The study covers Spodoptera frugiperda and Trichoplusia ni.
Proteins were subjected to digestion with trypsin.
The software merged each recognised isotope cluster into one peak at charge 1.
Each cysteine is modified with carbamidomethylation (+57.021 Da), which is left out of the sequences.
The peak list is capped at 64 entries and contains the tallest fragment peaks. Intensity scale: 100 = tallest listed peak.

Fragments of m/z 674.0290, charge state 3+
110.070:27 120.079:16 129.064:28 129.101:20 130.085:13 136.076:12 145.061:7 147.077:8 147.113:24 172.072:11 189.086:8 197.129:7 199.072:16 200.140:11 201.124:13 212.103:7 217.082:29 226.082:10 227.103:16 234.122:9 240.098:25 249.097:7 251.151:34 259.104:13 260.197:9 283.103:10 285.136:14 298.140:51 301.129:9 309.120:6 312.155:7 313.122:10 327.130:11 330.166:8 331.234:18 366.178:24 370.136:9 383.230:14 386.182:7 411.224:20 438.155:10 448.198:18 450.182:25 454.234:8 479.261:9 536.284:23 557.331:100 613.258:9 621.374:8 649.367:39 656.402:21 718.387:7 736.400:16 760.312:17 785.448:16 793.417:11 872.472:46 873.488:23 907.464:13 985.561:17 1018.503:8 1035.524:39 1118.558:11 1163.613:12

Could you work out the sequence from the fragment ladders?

The neutral mass of the precursor (m/z 674.0290, 3+) is 2019.065 Da.

y ions read from the C-terminal end; the starting point is water plus a proton (19.018):
y1 147.113: +128.095 = K
y2 260.197: +113.084 = L/I
y3 331.234: +71.037 = A
y5 557.331: +226.097 = maybe E + P; order not shown
y6 656.402: +99.071 = V
y7 785.448: +129.046 = E
y8 872.472: +87.024 = S
y9 985.561: +113.089 = L/I
Subtract the last y ion from the whole peptide (MH+): 1034.51 = a stretch of undetermined residues

b series from the N-terminal end, starting value H+ (1.007):
b2 251.151: +250.144 = maybe H + L/I; order not shown
b3 366.178: +115.027 = D
b4 479.261: +113.083 = L/I
b5 536.284: +57.023 = G
b6 649.367: +113.083 = L/I
b7 736.400: +87.033 = S
b8 793.417: +57.017 = G
b9 907.464: +114.047 = N
b10 1035.524: +128.060 = Q

Putting the steps together: [250.144 Da]DLGLSGNQLSEV[226.097 Da]ALK. This is not a full sequence. Any L could be I.

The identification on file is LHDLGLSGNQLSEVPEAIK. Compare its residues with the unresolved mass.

LH accounts for the 250.144 gap (calc. 250.143).
PE accounts for the 226.097 gap (calc. 226.095).
Total: 2019.064 Da calculated, 2019.065 Da from the precursor.

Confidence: 0.99
Marked peaks: 110.070 imm H; 129.101 y1-H2O; 130.085 y1-NH3; 145.061 SG internal; 147.113 y1; 172.072 GN internal; 189.086 SE-CO internal; 197.129 VP internal; 199.072 SE-H2O internal; 201.124 LS internal; 217.082 SE internal; 227.103 PE internal; 251.151 b2; 259.104 SGN internal; 260.197 y2; 298.140 PEA internal; 312.155 LSE-H2O internal; 330.166 LSE internal; 331.234 y3; 366.178 b3; 411.224 PEAI internal; 454.234 b9²⁺; 479.261 b4; 536.284 b5; 557.331 y5; 621.374 a6; 649.367 b6; 656.402 y6; 718.387 b7-H2O; 736.400 b7; 785.448 y7; 793.417 b8; 872.472 y8; 907.464 b9; 985.561 y9; 1018.503 b10-NH3; 1035.524 b10